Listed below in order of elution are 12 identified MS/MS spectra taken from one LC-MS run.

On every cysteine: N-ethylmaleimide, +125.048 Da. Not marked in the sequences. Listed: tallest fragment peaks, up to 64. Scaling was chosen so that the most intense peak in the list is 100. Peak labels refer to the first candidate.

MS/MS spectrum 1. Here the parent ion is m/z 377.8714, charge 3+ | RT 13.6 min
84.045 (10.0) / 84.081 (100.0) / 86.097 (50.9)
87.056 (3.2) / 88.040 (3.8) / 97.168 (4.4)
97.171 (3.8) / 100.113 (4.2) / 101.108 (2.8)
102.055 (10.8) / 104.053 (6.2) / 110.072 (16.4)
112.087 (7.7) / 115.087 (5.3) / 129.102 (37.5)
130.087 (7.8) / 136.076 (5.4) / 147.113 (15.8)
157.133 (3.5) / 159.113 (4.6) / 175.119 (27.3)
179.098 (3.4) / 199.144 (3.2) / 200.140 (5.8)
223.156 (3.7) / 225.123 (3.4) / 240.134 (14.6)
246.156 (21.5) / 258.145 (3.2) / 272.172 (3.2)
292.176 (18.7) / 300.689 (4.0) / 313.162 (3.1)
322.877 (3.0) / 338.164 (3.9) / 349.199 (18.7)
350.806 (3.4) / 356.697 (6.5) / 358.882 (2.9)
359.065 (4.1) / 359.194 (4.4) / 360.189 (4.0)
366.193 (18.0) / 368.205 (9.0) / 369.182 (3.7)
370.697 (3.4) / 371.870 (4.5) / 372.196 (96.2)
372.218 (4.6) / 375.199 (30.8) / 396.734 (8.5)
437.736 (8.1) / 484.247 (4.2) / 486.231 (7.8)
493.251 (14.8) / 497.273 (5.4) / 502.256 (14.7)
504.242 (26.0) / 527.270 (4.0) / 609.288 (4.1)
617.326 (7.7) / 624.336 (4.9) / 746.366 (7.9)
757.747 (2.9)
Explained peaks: 175.119: y1, 246.156: y2, 375.199: y3, 504.242: y4, 617.326: y5, 746.366: y6, 437.736: y7++, 502.256: y8++, 258.145: b2, 179.098: y3-H2O++, 486.231: y4-H2O, 493.251: y8-H2O++, 240.134: b2-H2O, 497.273: b4-H2O, 370.697: b6-NH3++, 101.108: a1, 371.870: p-H2O+++, 372.196: p-NH3+++, 84.045: imm E-H2O, 84.081: imm K-NH3, 86.097: imm L/I, 102.055: imm E, 112.087: imm R-NH3
Putative IDs: {"KEKELEEAR": "99%"}

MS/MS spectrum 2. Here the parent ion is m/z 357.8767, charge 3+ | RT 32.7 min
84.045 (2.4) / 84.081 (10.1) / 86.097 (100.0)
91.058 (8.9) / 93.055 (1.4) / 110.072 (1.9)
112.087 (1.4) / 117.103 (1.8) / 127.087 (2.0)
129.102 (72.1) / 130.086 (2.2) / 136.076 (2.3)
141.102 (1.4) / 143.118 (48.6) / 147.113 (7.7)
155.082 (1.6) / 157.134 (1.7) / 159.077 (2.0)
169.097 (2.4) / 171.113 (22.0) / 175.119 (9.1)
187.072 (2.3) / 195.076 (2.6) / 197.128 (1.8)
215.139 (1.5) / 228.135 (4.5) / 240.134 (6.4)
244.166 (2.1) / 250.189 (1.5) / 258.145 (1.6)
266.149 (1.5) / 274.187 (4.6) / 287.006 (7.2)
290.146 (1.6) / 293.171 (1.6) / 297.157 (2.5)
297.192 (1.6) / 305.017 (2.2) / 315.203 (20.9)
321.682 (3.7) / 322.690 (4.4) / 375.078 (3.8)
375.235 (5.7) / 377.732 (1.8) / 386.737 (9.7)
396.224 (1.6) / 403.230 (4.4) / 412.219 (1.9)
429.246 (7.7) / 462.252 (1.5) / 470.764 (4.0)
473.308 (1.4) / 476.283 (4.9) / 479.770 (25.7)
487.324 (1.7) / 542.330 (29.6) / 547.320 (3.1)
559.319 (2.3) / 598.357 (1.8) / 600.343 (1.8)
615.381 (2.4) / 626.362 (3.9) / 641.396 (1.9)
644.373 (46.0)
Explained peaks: 175.119: y1, 274.187: y2, 375.235: y3, 476.283: y4, 547.320: y5, 644.373: y6, 322.690: y6++, 386.737: y7++, 479.770: y9++, 171.113: b2, 626.362: y6-H2O, 377.732: y7-H2O++, 470.764: y9-H2O++, 143.118: a2, 141.102: int(PA-CO), 159.077: int(GE-CO), 169.097: int(PA), 187.072: int(GE), 240.134: int(EK-H2O), 258.145: int(EK), 297.192: int(KPA), 412.219: int(GEKP), 84.045: imm E-H2O, 84.081: imm K-NH3, 86.097: imm L/I, 112.087: imm R-NH3
Putative IDs: {"LGEKPATTVR": "99%"}
Probable co-eluting peptide: AVINPAK (2+), giving 147.113: y1, 315.203: y3, 429.246: y4, 542.330: y5, 641.396: y6

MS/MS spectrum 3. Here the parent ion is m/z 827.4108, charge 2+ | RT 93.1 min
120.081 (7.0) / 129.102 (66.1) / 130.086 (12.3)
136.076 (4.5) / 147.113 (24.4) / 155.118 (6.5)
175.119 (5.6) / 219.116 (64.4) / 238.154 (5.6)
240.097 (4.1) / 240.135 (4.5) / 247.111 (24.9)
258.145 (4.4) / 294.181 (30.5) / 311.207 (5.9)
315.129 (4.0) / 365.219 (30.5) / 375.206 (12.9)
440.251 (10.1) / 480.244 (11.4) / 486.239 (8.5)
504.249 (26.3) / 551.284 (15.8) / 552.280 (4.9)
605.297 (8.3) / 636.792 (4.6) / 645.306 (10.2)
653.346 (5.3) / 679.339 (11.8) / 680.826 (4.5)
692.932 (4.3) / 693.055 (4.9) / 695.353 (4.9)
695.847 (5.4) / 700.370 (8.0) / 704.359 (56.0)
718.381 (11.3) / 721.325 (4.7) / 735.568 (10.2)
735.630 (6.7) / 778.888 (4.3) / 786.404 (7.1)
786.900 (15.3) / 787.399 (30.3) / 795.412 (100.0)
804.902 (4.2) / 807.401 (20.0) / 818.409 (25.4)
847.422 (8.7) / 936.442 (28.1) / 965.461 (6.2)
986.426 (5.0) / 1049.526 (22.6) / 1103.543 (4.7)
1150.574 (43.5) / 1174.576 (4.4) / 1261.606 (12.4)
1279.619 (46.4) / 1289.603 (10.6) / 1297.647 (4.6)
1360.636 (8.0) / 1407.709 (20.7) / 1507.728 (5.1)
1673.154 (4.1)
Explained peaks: 147.113: y1, 294.181: y2, 365.219: y3, 480.244: y4, 551.284: y5, 679.339: y6, 807.401: y7, 936.442: y8, 1049.526: y9, 1150.574: y10, 1279.619: y11, 1407.709: y12, 704.359: y12++, 247.111: b2, 375.206: b3, 504.249: b4, 605.297: b5, 718.381: b6, 847.422: b7, 1103.543: b9, 552.280: b9++, 1174.576: b10, 1289.603: b11, 645.306: b11++, 1360.636: b12, 680.826: b12++, 129.102: y1-H2O, 130.086: y1-NH3, 1261.606: y11-H2O, 695.353: y12-H2O++, 695.847: y12-NH3++, 311.207: b3-CH4SO, 440.251: b4-CH4SO, 486.239: b4-H2O, 700.370: b6-H2O, 636.792: b11-NH3++, 219.116: a2, 795.412: p-CH4SO++, 818.409: p-H2O++, 240.135: int(KE-H2O), 258.145: int(KE), 315.129: int(QAD), 120.081: imm F
Putative IDs: {"M(ox)VKETIEQQADAFK": "99%"}

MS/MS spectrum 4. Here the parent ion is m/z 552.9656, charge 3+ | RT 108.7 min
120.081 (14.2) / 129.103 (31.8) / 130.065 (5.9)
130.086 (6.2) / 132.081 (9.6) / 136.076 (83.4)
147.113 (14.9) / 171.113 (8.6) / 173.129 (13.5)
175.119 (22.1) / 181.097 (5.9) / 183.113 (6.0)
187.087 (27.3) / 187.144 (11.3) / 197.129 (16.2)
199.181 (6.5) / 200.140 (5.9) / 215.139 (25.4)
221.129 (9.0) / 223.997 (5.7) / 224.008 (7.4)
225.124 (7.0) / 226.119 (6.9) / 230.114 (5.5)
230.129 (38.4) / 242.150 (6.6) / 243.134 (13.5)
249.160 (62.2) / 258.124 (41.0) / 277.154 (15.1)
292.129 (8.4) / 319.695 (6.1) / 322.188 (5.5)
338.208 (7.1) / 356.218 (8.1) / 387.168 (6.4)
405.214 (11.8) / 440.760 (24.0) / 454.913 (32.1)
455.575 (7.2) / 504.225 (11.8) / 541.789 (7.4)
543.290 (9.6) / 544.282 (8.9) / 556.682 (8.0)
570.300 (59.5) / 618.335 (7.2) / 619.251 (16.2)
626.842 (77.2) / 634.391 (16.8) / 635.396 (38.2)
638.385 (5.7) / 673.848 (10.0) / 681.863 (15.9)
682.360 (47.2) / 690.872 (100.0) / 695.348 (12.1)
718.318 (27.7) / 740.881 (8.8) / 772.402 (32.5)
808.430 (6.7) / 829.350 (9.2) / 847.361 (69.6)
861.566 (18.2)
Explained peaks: 175.119: y1, 638.385: y5, 319.695: y5++, 440.760: y7++, 541.789: y9++, 570.300: y10++, 626.842: y11++, 690.872: y12++, 772.402: y13++, 277.154: b2, 405.214: b3, 618.335: y11-NH3++, 681.863: y12-H2O++, 682.360: y12-NH3++, 249.160: a2, 171.113: int(LG), 215.139: int(LE-CO), 225.124: int(LE-H2O), 242.150: int(QL), 243.134: int(LE), 292.129: int(YQ), 136.076: imm Y
Putative IDs: {"LYQLGSDLEHGRLR": "99%"}

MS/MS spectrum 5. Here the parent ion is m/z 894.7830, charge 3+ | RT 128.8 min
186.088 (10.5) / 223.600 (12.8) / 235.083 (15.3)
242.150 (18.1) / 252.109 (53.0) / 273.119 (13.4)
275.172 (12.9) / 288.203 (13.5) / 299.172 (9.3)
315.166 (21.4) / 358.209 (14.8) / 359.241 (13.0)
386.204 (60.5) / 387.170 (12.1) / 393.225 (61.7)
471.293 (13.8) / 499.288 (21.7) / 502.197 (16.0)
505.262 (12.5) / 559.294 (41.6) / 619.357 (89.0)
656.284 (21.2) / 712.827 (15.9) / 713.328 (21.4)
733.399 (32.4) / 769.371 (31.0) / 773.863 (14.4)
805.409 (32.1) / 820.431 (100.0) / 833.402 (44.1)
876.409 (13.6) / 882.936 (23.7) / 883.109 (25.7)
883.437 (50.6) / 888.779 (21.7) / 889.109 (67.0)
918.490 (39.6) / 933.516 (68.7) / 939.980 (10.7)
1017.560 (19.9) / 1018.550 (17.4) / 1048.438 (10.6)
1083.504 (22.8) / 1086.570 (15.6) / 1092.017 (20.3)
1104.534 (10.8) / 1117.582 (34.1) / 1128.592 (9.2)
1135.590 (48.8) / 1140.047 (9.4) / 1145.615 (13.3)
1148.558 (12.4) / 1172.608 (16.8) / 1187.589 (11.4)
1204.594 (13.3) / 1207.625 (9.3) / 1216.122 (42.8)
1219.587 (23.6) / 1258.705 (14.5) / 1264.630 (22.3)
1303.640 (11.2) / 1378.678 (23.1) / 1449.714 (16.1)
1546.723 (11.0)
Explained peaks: 275.172: y2, 505.262: y4, 805.409: y7, 918.490: y8, 1017.560: y9, 1145.615: y10, 1258.705: y11, 1086.570: y18++, 1172.608: y20++, 1216.122: y21++, 252.109: b2, 1083.504: b10, 656.284: b11++, 712.827: b12++, 769.371: b13++, 833.402: b14++, 882.936: b15++, 1204.594: b21++, 386.204: y3-H2O, 1128.592: y10-NH3, 235.083: b2-NH3, 888.779: p-H2O+++, 889.109: p-NH3+++, 299.172: int(ALN), 713.328: b12++ M+1
Putative IDs: {"NHSATHALNHCLLQVLGKDTEQK": "99%"}

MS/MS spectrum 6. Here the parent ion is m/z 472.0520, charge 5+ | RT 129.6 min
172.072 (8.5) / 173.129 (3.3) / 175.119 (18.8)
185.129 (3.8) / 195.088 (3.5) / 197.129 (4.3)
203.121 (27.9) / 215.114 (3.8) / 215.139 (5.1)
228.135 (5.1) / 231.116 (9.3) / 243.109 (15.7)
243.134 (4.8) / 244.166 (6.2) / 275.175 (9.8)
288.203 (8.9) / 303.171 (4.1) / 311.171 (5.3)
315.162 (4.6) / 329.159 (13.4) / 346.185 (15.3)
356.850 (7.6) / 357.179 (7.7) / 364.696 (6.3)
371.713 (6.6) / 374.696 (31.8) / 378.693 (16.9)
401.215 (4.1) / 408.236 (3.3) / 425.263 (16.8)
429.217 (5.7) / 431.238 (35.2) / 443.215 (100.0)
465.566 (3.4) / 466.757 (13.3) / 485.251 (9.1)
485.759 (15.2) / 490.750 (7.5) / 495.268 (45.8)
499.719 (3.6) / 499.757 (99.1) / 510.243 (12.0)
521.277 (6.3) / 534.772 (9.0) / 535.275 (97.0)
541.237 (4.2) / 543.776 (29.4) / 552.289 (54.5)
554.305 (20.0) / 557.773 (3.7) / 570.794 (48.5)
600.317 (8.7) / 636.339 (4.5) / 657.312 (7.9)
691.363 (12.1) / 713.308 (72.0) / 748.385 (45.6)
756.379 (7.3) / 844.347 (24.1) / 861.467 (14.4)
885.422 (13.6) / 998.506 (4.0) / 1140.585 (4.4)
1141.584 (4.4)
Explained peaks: 175.119: y1, 288.203: y2, 425.263: y3, 554.305: y4, 691.363: y5, 346.185: y5++, 748.385: y6, 374.696: y6++, 861.467: y7, 431.238: y7++, 466.757: y8++, 495.268: y9++, 552.289: y10++, 510.243: b4, 657.312: b5, 329.159: b5++, 756.379: b6, 378.693: b6++, 885.422: b7, 443.215: b7++, 998.506: b8, 499.757: b8++, 535.275: b9++, 1140.585: b10, 570.794: b10++, 408.236: y3-NH3, 543.776: y10-NH3++, 600.317: y11-NH3++, 490.750: b8-H2O++, 172.072: int(NG), 185.129: int(LA), 195.088: int(GH), 215.139: int(EL-CO), 228.135: int(IN), 243.109: int(NGA), 243.134: int(EL), 1141.584: b10 M+1
Putative IDs: {"TRDHFVELAAINGALGHEHIR": "99%"}

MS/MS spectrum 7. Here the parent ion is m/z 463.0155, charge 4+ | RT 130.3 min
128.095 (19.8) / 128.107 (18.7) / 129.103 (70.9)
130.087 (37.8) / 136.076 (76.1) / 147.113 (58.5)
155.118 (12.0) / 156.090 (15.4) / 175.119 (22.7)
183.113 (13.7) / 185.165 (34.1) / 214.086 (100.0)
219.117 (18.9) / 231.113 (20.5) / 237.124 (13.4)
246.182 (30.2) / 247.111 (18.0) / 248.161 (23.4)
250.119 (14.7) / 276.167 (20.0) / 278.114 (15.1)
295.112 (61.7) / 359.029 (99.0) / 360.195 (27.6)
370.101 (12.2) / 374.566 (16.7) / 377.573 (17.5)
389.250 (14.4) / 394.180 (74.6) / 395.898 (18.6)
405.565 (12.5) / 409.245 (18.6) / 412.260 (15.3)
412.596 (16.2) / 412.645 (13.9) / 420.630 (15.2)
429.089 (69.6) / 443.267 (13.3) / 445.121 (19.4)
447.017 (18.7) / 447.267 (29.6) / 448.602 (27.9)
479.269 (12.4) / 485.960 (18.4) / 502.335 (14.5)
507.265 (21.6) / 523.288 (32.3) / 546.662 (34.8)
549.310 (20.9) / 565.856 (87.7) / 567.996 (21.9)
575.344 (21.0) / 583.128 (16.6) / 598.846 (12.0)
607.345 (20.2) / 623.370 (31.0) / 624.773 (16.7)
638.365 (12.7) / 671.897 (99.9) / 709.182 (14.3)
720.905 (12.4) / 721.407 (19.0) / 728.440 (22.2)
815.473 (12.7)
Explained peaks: 147.113: y1, 246.182: y2, 409.245: y3, 523.288: y4, 565.856: y9++, 377.573: y9+++, 623.370: y10++, 671.897: y11++, 728.440: y12++, 485.960: y12+++, 567.996: y14+++, 295.112: b2, 394.180: b3, 507.265: b4, 607.345: b10++, 720.905: b12++, 129.103: y1-H2O, 130.087: y1-NH3, 231.113: b2-CH4SO, 443.267: b4-CH4SO, 479.269: a4, 447.017: p-CH4SO++++, 219.117: int(M(ox)V-CO), 247.111: int(M(ox)V), 250.119: int(NY-CO), 278.114: int(NY), 360.195: int(M(ox)VL), 136.076: imm Y, 447.267: p-CH4SO++++ M+1, 721.407: b12++ M+1
Putative IDs: {"FM(ox)VLPDKRPIINYVK": "99%"}

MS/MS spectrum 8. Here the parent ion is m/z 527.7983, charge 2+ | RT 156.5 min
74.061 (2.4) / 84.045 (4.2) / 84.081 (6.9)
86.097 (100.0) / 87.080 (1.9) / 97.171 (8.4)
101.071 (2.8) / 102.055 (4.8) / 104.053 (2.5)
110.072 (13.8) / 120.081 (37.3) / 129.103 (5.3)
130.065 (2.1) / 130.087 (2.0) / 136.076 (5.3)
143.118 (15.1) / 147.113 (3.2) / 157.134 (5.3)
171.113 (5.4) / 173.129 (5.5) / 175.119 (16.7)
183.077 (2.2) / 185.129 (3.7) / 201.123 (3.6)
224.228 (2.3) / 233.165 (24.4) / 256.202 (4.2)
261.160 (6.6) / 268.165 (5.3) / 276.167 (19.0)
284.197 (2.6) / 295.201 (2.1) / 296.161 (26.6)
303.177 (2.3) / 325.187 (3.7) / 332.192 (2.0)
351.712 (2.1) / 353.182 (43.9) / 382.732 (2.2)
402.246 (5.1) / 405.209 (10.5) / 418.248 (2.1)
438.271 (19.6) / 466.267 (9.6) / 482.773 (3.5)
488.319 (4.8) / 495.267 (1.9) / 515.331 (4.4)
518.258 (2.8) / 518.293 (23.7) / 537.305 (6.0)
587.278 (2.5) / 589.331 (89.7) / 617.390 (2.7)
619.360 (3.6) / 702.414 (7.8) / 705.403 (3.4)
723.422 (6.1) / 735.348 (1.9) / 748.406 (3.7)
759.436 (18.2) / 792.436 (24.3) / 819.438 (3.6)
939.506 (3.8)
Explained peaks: 175.119: y1, 276.167: y2, 405.209: y3, 518.293: y4, 589.331: y5, 702.414: y6, 351.712: y6++, 759.436: y7, 183.077: b2, 296.161: b3, 353.182: b4, 466.267: b5, 537.305: b6, 84.045: a1, 268.165: a3, 325.187: a4, 438.271: a5, 143.118: int(LG-CO), 157.134: int(AL-CO), 171.113: int(LG), 185.129: int(AL), 284.197: int(LGI), 74.061: imm T, 86.097: imm L/I, 101.071: imm Q, 102.055: imm E
Putative IDs: {"(pyro)-QALGIALETR": "99%"}

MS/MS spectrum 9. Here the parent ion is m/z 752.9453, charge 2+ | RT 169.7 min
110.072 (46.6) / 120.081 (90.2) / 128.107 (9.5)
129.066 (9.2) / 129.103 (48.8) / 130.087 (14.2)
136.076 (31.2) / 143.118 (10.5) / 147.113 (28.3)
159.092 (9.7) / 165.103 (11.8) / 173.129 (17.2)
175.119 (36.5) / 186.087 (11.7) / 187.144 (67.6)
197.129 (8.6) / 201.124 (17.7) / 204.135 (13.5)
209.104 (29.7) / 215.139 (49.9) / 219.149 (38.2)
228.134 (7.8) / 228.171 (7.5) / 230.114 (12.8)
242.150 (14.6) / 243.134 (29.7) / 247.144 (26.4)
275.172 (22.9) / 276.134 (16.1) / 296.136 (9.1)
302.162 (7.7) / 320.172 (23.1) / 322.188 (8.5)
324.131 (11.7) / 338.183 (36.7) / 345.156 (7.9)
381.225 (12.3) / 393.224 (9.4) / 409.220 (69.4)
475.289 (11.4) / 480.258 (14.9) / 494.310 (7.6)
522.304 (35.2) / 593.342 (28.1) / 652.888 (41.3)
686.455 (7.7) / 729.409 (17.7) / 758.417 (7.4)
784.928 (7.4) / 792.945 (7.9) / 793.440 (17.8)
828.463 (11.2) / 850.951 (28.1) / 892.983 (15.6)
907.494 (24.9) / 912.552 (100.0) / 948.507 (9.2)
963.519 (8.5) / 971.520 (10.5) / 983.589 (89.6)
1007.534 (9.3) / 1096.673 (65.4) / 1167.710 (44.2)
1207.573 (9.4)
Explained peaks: 175.119: y1, 686.455: y6, 912.552: y8, 983.589: y9, 1096.673: y10, 1167.710: y11, 652.888: y12++, 201.124: b2, 338.183: b3, 409.220: b4, 522.304: b5, 593.342: b6, 320.172: b3-H2O, 173.129: a2, 381.225: a4, 494.310: a5, 187.144: int(TL-CO), 197.129: int(TL-H2O), 209.104: int(HA), 215.139: int(TL), 243.134: int(EL), 296.136: int(SHA), 322.188: int(HAI), 393.224: int(HAIA), 110.072: imm H
Putative IDs: {"LSHAIAPELATLLR": "99%"}

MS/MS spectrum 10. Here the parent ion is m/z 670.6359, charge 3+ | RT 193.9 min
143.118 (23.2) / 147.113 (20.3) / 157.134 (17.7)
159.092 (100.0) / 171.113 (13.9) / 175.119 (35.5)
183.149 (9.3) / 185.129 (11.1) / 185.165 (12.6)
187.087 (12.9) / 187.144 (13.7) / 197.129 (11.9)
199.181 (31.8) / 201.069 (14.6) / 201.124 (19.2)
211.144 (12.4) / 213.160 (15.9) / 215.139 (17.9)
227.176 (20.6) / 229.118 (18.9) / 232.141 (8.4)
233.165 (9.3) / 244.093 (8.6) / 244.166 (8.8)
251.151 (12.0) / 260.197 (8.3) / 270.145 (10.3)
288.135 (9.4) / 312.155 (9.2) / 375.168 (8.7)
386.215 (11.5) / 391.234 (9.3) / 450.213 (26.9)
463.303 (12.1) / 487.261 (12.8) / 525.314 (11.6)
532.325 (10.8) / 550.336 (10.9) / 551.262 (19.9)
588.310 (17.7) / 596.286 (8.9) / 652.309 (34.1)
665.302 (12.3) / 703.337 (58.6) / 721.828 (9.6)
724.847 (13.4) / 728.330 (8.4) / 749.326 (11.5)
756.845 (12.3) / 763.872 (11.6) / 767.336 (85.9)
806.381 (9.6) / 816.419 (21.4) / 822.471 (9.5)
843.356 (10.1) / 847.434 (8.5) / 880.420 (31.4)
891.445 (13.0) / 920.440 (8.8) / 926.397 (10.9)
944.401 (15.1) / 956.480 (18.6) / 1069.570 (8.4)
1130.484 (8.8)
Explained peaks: 175.119: y1, 232.141: y2, 450.213: y4, 551.262: y5, 652.309: y6, 767.336: y7, 880.420: y8, 171.113: b2, 728.330: b6, 843.356: b7, 944.401: b8, 1130.484: b9, 386.215: y4-CH4SO, 487.261: y5-CH4SO, 588.310: y6-CH4SO, 703.337: y7-CH4SO, 749.326: y7-H2O, 375.168: y7-H2O++, 816.419: y8-CH4SO, 926.397: b8-H2O, 143.118: a2, 187.144: int(TL-CO), 197.129: int(TL-H2O), 201.124: int(LD-CO), 215.139: int(TL), 229.118: int(LD), 288.135: int(TW), 159.092: imm W
Putative IDs: {"VACDTLDTWIDTTAM(ox)GR": "99%"}

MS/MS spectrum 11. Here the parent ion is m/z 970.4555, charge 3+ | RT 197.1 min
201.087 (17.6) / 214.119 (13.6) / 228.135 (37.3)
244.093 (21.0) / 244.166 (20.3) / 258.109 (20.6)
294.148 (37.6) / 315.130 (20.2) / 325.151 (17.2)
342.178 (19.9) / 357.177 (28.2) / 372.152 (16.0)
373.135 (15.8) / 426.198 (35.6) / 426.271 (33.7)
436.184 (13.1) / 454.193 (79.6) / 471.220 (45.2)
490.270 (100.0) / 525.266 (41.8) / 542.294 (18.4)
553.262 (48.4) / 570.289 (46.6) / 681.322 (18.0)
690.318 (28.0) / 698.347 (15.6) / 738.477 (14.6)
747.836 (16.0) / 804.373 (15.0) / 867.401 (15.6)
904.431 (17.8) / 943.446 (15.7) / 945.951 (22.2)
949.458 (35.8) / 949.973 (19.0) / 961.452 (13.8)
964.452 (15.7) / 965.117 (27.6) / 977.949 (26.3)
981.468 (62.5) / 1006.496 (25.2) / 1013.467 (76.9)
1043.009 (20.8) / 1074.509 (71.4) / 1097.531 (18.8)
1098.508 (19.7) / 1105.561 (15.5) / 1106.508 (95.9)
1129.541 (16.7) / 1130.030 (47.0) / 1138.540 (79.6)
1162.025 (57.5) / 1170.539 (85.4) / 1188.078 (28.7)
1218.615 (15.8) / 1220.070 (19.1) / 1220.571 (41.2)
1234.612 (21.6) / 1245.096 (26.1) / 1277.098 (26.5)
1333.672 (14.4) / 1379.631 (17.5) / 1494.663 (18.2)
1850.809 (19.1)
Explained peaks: 294.148: y2, 490.270: y4, 1379.631: y10, 690.318: y10++, 1494.663: y11, 747.836: y11++, 804.373: y12++, 904.431: y14++, 977.949: y15++, 1013.467: y16++, 1106.508: y17++, 1170.539: y18++, 1220.070: y19++, 1277.098: y20++, 228.135: b3, 357.177: b4, 471.220: b5, 570.289: b6, 698.347: b7, 426.271: y4-CH4SO, 945.951: y15-CH4SO++, 981.468: y16-CH4SO++, 1074.509: y17-CH4SO++, 1138.540: y18-CH4SO++, 1162.025: y18-NH3++, 1188.078: y19-CH4SO++, 1245.096: y20-CH4SO++, 454.193: b5-NH3, 553.262: b6-NH3, 681.322: b7-NH3, 867.401: b8-NH3, 542.294: a6, 964.452: p-H2O+++, 201.087: int(AE), 214.119: int(NV), 244.093: int(EN), 258.109: int(GAE), 315.130: int(AEN), 342.178: int(NVQ), 372.152: int(GAEN), 1220.571: y19++ M+1
Putative IDs: {"VGAENVQWAM(ox)SLIDYDRYYEPVM(ox)K": "99%"}

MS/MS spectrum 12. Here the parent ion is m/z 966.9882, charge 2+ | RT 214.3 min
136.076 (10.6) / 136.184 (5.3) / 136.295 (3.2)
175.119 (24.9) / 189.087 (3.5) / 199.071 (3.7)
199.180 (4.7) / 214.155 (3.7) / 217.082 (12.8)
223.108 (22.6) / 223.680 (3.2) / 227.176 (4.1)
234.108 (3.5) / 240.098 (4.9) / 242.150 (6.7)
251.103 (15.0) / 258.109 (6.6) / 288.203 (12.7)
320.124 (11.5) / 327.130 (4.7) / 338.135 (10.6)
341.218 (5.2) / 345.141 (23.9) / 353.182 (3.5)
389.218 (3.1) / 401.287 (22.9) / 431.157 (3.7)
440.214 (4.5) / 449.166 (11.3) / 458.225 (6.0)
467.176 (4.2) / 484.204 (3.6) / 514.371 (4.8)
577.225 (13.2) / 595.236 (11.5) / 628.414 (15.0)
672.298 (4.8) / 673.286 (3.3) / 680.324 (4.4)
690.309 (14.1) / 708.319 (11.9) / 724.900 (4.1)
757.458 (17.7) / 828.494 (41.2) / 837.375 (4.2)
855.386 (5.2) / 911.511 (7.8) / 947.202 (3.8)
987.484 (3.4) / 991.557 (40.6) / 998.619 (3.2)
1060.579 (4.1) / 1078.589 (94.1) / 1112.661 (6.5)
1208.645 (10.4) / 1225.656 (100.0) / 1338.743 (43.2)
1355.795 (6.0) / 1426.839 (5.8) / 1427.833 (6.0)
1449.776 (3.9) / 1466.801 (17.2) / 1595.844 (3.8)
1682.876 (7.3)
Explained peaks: 175.119: y1, 288.203: y2, 401.287: y3, 514.371: y4, 628.414: y5, 757.458: y6, 828.494: y7, 991.557: y8, 1078.589: y9, 1225.656: y10, 1338.743: y11, 1466.801: y12, 1595.844: y13, 1682.876: y14, 251.103: b2, 338.135: b3, 467.176: b4, 595.236: b5, 708.319: b6, 855.386: b7, 1060.579: y9-H2O, 1449.776: y12-NH3, 724.900: y12-H2O++, 320.124: b3-H2O, 449.166: b4-H2O, 577.225: b5-H2O, 690.309: b6-H2O, 837.375: b7-H2O, 223.108: a2, 680.324: a6, 189.087: int(SE-CO), 199.071: int(SE-H2O), 199.180: int(IL-CO), 214.155: int(QL-CO), 217.082: int(SE), 227.176: int(IL), 240.098: int(EQ-H2O), 242.150: int(QL), 258.109: int(EQ), 327.130: int(SEQ-H2O), 341.218: int(NIL), 345.141: int(SEQ), 389.218: int(QLF), 458.225: int(SEQL), 136.076: imm Y
Putative IDs: {"SYSEQLFSYAENILIR": "99%"}

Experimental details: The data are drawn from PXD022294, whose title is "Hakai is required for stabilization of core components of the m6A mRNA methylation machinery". The sample originates from Drosophila melanogaster. Experimental condition: strain: S2R+; material: cells; genotype: control knockdown (lacZ dsRNA). The protein sample was treated with trypsin for digestion. Instrument and fragmentation method: Q Exactive Plus, HCD.